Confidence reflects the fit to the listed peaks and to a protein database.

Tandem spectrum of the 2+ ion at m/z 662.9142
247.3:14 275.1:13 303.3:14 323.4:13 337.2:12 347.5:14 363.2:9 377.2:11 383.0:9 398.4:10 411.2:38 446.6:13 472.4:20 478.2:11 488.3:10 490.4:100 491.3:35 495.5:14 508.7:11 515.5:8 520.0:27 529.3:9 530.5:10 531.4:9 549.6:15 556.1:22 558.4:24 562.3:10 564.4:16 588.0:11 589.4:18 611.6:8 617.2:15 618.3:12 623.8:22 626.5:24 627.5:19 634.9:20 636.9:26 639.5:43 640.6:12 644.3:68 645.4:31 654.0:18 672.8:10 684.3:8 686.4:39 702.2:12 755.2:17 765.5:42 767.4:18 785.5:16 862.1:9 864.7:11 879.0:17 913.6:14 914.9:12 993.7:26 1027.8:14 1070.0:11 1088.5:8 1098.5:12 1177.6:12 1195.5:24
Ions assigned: 639.5: b6; 686.4: y8; 411.2: b4; 558.4: y6; 767.4: b8; 654.0: p-18^2; 275.1: y3; 640.6: b6 iso1; 1098.5: y12
Call: IIALDLGALVAGAK
Confidence: 90%
Alternatives: n/a
PTMs: none; Calculated mass: 1323.8126 Da; Precursor error: +1.0 ppm; Share of listed intensity explained: 18%; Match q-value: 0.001; Protein match: Chaperone protein ClpB (clpB, A0ABY6HJ26); Residues: 242-255; Neutral mass: 1323.814 Da; Order taken from the database: A3-L4, D5-L6, G7-A8, L9-A11, G12-K14

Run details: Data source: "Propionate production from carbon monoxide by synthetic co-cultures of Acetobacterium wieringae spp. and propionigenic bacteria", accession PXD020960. Organisms in this study: Acetobacterium wieringae and Anaerotignum neopropionicum DSM 3847. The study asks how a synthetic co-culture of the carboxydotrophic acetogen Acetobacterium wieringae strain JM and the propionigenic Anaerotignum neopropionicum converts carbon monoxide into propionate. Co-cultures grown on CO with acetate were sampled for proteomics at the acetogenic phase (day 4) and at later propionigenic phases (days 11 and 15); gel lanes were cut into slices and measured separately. For digestion, trypsin was used. Acquisition: CID on LTQ Orbitrap. Expect fragment mass errors of up to 0.5 m/z.